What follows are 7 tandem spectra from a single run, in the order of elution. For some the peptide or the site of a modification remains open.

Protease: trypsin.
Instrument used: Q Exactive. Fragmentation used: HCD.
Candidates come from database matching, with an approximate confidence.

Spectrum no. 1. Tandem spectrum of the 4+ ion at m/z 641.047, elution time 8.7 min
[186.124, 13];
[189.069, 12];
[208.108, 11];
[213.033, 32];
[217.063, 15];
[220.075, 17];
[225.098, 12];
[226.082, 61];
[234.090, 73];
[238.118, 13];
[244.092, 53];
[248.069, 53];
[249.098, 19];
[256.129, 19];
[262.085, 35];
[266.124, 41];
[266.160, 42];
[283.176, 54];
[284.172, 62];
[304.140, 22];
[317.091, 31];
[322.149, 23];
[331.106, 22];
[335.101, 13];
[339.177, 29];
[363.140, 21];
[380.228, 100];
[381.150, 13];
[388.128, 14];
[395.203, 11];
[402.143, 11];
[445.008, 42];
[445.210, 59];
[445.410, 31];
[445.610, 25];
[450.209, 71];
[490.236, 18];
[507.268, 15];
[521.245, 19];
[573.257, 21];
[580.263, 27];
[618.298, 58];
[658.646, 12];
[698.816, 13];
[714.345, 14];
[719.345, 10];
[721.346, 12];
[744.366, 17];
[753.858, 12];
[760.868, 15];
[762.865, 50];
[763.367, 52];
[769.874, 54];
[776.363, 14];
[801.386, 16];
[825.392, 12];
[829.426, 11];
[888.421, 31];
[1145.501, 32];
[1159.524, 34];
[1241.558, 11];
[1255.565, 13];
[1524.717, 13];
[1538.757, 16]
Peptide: SC[Propionamide]SAPAPSHQPPGKPC[Carbamidomethyl]SGPAYEHK, 40%
Annotated peaks:
[186.124, 13] = none;
[189.069, 12] = none;
[208.108, 11] = none;
[213.033, 32] = none;
[217.063, 15] = none;
[220.075, 17] = none;
[225.098, 12] = none;
[226.082, 61] = none;
[234.090, 73] = a2;
[238.118, 13] = internal SAP-H2O;
[244.092, 53] = none;
[248.069, 53] = none;
[249.098, 19] = none;
[256.129, 19] = internal SAP;
[262.085, 35] = b2;
[266.124, 41] = none;
[266.160, 42] = y2-H2O;
[283.176, 54] = internal PGK;
[284.172, 62] = y2;
[304.140, 22] = internal PSH-H2O;
[317.091, 31] = none;
[322.149, 23] = internal PSH;
[331.106, 22] = b3-H2O;
[335.101, 13] = none;
[339.177, 29] = none;
[363.140, 21] = none;
[380.228, 100] = internal PPGK;
[381.150, 13] = none;
[388.128, 14] = none;
[395.203, 11] = y3-H2O;
[402.143, 11] = b4-H2O;
[445.008, 42] = none;
[445.210, 59] = none;
[445.410, 31] = none;
[445.610, 25] = none;
[450.209, 71] = internal PSHQ;
[490.236, 18] = internal PAPSH;
[507.268, 15] = none;
[521.245, 19] = none;
[573.257, 21] = y10++;
[580.263, 27] = none;
[618.298, 58] = internal PAPSHQ;
[658.646, 12] = y18+++;
[698.816, 13] = none;
[714.345, 14] = y13++;
[719.345, 10] = none;
[721.346, 12] = none;
[744.366, 17] = y6;
[753.858, 12] = y14-H2O++;
[760.868, 15] = none;
[762.865, 50] = y14++;
[763.367, 52] = y14++ isotope;
[769.874, 54] = none;
[776.363, 14] = none;
[801.386, 16] = y7;
[825.392, 12] = y23+++;
[829.426, 11] = none;
[888.421, 31] = y8;
[1145.501, 32] = y10;
[1159.524, 34] = none;
[1241.558, 11] = none;
[1255.565, 13] = none;
[1524.717, 13] = y14;
[1538.757, 16] = none

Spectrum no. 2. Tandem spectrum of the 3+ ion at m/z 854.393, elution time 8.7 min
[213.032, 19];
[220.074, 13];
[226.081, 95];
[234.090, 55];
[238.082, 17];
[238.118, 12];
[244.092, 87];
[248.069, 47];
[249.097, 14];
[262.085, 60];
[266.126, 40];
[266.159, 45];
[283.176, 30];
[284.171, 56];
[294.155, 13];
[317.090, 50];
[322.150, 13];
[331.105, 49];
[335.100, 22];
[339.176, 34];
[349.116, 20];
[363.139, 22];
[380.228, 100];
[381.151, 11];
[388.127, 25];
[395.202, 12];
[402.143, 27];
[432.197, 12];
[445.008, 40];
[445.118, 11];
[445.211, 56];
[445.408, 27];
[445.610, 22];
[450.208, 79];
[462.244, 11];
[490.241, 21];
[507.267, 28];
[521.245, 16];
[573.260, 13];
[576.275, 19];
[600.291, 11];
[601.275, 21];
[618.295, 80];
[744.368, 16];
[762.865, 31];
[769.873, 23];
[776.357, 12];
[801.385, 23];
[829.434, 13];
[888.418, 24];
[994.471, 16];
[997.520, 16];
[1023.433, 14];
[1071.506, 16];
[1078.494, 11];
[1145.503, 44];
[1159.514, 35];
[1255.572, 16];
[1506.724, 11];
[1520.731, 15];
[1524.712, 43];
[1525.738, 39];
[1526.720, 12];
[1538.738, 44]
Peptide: SC[Propionamide]SAPAPSHQPPGKPC[Carbamidomethyl]SGPAYEHK, 40%
Annotated peaks:
[213.032, 19] = none;
[220.074, 13] = none;
[226.081, 95] = none;
[234.090, 55] = a2;
[238.082, 17] = none;
[238.118, 12] = none;
[244.092, 87] = none;
[248.069, 47] = none;
[249.097, 14] = none;
[262.085, 60] = b2;
[266.126, 40] = none;
[266.159, 45] = y2-H2O;
[283.176, 30] = internal PGK;
[284.171, 56] = y2;
[294.155, 13] = none;
[317.090, 50] = none;
[322.150, 13] = internal PSH;
[331.105, 49] = b3-H2O;
[335.100, 22] = none;
[339.176, 34] = none;
[349.116, 20] = b3;
[363.139, 22] = none;
[380.228, 100] = internal PPGK;
[381.151, 11] = none;
[388.127, 25] = none;
[395.202, 12] = y3-H2O;
[402.143, 27] = b4-H2O;
[432.197, 12] = none;
[445.008, 40] = none;
[445.118, 11] = none;
[445.211, 56] = none;
[445.408, 27] = none;
[445.610, 22] = none;
[450.208, 79] = internal PSHQ;
[462.244, 11] = none;
[490.241, 21] = internal PAPSH;
[507.267, 28] = none;
[521.245, 16] = none;
[573.260, 13] = y10++;
[576.275, 19] = y4;
[600.291, 11] = none;
[601.275, 21] = none;
[618.295, 80] = internal PAPSHQ;
[744.368, 16] = y6;
[762.865, 31] = y14++;
[769.873, 23] = none;
[776.357, 12] = none;
[801.385, 23] = y7;
[829.434, 13] = none;
[888.418, 24] = y8;
[994.471, 16] = none;
[997.520, 16] = none;
[1023.433, 14] = none;
[1071.506, 16] = y20++;
[1078.494, 11] = none;
[1145.503, 44] = y10;
[1159.514, 35] = none;
[1255.572, 16] = none;
[1506.724, 11] = none;
[1520.731, 15] = none;
[1524.712, 43] = y14;
[1525.738, 39] = none;
[1526.720, 12] = none;
[1538.738, 44] = none

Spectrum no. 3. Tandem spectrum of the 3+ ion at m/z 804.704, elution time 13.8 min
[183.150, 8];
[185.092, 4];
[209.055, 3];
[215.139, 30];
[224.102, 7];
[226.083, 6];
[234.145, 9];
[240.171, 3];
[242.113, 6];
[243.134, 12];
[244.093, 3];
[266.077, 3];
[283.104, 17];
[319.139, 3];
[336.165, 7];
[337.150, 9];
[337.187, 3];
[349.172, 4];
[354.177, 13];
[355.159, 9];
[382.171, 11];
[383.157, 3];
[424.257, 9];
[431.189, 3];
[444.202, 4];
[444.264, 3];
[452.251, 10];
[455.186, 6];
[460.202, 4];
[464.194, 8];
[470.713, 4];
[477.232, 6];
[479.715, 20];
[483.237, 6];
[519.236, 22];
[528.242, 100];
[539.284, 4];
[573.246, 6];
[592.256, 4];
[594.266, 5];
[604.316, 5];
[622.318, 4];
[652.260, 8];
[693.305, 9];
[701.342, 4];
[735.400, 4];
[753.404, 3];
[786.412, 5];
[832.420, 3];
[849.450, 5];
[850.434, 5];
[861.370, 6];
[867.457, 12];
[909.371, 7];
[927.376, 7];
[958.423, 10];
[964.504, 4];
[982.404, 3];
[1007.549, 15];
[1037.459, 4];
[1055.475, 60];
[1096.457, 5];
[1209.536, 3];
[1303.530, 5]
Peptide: LEPSGPISTINPC[Trioxidation]PPC[Carbamidomethyl]KEC[Carbamidomethyl]HK, 40%
Annotated peaks:
[183.150, 8] = none;
[185.092, 4] = internal PS;
[209.055, 3] = none;
[215.139, 30] = a2;
[224.102, 7] = internal PSG-H2O;
[226.083, 6] = none;
[234.145, 9] = none;
[240.171, 3] = none;
[242.113, 6] = internal PSG;
[243.134, 12] = b2;
[244.093, 3] = none;
[266.077, 3] = none;
[283.104, 17] = none;
[319.139, 3] = none;
[336.165, 7] = none;
[337.150, 9] = none;
[337.187, 3] = none;
[349.172, 4] = none;
[354.177, 13] = none;
[355.159, 9] = none;
[382.171, 11] = none;
[383.157, 3] = none;
[424.257, 9] = none;
[431.189, 3] = y6++;
[444.202, 4] = y3;
[444.264, 3] = none;
[452.251, 10] = internal PSGPI;
[455.186, 6] = none;
[460.202, 4] = none;
[464.194, 8] = none;
[470.713, 4] = y7-H2O++;
[477.232, 6] = none;
[479.715, 20] = y7++;
[483.237, 6] = internal PPC[Carbamidomethyl]K;
[519.236, 22] = y8-H2O++;
[528.242, 100] = y8++;
[539.284, 4] = internal PSGPIS;
[573.246, 6] = y4;
[592.256, 4] = none;
[594.266, 5] = none;
[604.316, 5] = none;
[622.318, 4] = none;
[652.260, 8] = y10++;
[693.305, 9] = none;
[701.342, 4] = y5;
[735.400, 4] = none;
[753.404, 3] = none;
[786.412, 5] = none;
[832.420, 3] = none;
[849.450, 5] = none;
[850.434, 5] = none;
[861.370, 6] = y6;
[867.457, 12] = none;
[909.371, 7] = none;
[927.376, 7] = none;
[958.423, 10] = y7;
[964.504, 4] = none;
[982.404, 3] = none;
[1007.549, 15] = none;
[1037.459, 4] = y8-H2O;
[1055.475, 60] = y8;
[1096.457, 5] = none;
[1209.536, 3] = none;
[1303.530, 5] = y10

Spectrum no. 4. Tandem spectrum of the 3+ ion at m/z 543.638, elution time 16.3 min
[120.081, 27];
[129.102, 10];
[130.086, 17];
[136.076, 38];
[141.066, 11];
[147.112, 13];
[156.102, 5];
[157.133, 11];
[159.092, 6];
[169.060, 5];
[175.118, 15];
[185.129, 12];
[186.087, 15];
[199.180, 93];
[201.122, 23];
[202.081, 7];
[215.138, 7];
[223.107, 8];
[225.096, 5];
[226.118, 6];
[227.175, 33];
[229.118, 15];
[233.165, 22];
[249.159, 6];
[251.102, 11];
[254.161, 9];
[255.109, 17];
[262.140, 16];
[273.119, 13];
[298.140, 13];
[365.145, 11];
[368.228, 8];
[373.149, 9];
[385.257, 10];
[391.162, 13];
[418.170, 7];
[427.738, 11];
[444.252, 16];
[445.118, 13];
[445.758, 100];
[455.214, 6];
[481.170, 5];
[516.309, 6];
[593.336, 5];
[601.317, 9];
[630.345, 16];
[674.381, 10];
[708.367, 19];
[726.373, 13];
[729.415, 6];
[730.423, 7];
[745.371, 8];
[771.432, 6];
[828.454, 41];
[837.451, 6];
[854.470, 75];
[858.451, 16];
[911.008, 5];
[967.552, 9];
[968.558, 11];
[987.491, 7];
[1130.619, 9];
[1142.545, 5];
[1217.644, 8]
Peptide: unidentified

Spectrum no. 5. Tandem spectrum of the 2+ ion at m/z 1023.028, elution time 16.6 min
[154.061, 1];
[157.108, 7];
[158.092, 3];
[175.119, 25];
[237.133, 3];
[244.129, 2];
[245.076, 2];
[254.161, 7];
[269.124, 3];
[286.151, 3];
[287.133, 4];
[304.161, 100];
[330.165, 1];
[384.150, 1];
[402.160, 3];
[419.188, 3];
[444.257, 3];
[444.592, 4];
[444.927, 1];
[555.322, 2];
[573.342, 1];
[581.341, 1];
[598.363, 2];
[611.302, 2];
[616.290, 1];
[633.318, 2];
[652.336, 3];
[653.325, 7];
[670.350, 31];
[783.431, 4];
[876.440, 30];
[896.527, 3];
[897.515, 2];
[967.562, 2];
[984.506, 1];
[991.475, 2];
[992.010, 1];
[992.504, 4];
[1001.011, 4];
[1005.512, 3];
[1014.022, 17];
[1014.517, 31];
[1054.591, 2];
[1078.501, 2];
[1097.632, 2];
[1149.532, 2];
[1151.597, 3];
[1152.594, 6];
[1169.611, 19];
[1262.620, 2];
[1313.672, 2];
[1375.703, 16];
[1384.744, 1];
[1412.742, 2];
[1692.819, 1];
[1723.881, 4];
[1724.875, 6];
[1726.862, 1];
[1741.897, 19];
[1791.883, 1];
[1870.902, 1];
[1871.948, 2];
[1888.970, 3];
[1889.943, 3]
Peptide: unknown

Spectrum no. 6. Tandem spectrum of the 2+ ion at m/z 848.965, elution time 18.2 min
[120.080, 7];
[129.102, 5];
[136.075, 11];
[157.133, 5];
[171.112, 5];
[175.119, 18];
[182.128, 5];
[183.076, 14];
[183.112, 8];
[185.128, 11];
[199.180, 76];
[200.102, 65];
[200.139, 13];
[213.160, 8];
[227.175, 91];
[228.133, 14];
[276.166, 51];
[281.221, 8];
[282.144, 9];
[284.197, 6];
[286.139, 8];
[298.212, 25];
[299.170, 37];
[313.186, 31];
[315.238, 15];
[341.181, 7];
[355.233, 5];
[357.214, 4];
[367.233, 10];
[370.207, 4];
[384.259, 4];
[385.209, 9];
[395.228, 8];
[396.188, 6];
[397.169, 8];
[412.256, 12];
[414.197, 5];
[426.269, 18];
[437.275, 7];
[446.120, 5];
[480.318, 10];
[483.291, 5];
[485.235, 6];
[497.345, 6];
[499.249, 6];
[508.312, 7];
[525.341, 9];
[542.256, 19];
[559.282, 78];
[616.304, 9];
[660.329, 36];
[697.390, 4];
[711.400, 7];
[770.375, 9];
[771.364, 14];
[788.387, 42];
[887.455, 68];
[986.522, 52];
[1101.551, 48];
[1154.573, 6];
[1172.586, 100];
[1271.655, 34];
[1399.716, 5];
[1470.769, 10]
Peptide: not identified

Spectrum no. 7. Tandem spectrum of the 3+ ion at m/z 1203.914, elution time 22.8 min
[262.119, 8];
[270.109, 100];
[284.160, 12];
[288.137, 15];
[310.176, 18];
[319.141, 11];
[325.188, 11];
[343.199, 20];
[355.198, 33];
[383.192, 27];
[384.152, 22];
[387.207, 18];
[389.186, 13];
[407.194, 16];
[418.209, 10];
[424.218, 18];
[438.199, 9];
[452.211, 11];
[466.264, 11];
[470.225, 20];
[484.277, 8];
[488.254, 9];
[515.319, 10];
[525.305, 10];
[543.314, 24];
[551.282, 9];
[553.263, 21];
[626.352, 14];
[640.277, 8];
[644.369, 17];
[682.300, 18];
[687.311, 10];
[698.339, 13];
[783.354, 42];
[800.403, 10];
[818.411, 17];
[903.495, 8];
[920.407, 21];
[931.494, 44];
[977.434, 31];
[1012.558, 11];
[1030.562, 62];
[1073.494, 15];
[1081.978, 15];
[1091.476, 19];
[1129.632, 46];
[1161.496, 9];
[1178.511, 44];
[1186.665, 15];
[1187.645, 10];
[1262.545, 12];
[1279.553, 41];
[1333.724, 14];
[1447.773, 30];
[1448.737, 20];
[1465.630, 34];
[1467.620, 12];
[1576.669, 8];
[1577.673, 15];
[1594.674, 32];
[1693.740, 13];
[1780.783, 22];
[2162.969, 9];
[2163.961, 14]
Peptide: KDVSLTC[Propionamide]LVVGFNPGDISVEWTSNGHTEENYK, 90%
Annotated peaks:
[262.119, 8] = internal FN;
[270.109, 100] = internal PGD;
[284.160, 12] = none;
[288.137, 15] = internal C[Propionamide]L;
[310.176, 18] = y2;
[319.141, 11] = internal GFN;
[325.188, 11] = b3-H2O;
[343.199, 20] = b3;
[355.198, 33] = none;
[383.192, 27] = internal PGDI;
[384.152, 22] = internal NPGD;
[387.207, 18] = internal C[Propionamide]LV;
[389.186, 13] = internal LTC[Propionamide];
[407.194, 16] = y3-NH3;
[418.209, 10] = internal VGFN;
[424.218, 18] = y3;
[438.199, 9] = none;
[452.211, 11] = none;
[466.264, 11] = none;
[470.225, 20] = internal PGDIS;
[484.277, 8] = none;
[488.254, 9] = internal TC[Propionamide]LV;
[515.319, 10] = a5;
[525.305, 10] = b5-H2O;
[543.314, 24] = b5;
[551.282, 9] = none;
[553.263, 21] = y4;
[626.352, 14] = b6-H2O;
[640.277, 8] = y11++;
[644.369, 17] = b6;
[682.300, 18] = y5;
[687.311, 10] = none;
[698.339, 13] = none;
[783.354, 42] = y6;
[800.403, 10] = b7-H2O;
[818.411, 17] = b7;
[903.495, 8] = a8;
[920.407, 21] = y7;
[931.494, 44] = b8;
[977.434, 31] = y8;
[1012.558, 11] = b9-H2O;
[1030.562, 62] = b9;
[1073.494, 15] = none;
[1081.978, 15] = y19++;
[1091.476, 19] = y9;
[1129.632, 46] = b10;
[1161.496, 9] = y10-NH3;
[1178.511, 44] = y10;
[1186.665, 15] = b11;
[1187.645, 10] = none;
[1262.545, 12] = y11-NH3;
[1279.553, 41] = y11;
[1333.724, 14] = b12;
[1447.773, 30] = b13;
[1448.737, 20] = none;
[1465.630, 34] = y12;
[1467.620, 12] = none;
[1576.669, 8] = y13-H2O;
[1577.673, 15] = y13-NH3;
[1594.674, 32] = y13;
[1693.740, 13] = y14;
[1780.783, 22] = y15;
[2162.969, 9] = y19;
[2163.961, 14] = y19 isotope